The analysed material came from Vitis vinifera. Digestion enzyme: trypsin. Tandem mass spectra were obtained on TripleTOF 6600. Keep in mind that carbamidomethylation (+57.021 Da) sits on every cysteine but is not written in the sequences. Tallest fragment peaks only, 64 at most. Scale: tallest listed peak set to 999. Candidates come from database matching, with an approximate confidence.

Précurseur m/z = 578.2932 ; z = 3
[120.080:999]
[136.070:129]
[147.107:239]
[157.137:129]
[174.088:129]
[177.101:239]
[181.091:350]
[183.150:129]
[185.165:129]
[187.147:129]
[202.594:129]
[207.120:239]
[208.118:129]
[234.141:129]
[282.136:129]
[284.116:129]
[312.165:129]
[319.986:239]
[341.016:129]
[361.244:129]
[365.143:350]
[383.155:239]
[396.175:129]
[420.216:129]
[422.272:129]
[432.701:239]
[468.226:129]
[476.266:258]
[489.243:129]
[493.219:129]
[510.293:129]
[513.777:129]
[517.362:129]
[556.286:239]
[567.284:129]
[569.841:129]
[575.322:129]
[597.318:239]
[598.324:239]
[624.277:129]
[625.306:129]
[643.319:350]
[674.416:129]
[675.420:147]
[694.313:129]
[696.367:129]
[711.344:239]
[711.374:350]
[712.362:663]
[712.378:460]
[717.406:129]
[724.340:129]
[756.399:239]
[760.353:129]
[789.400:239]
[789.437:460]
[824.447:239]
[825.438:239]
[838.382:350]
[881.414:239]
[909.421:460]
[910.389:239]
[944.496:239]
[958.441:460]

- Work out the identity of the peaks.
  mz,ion
120.080,F immonium
147.107,y1
234.141,y2
365.143,internal-NSY
510.293,y4
597.318,y5
711.344,y13-NH3++
711.374,y6
724.340,b6
824.447,y7
825.438,y7 isotope
838.382,b7
881.414,a8
909.421,b8

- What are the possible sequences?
  FFRGDTNALNSYLSK
Posterior probability: 99%
Could also be: none found

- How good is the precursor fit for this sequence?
  With a calculated m/z of 578.2933, the error comes to -0.2 ppm.

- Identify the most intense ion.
  m/z 120.080 is identified as F immonium, representing the immonium ion of phenylalanine.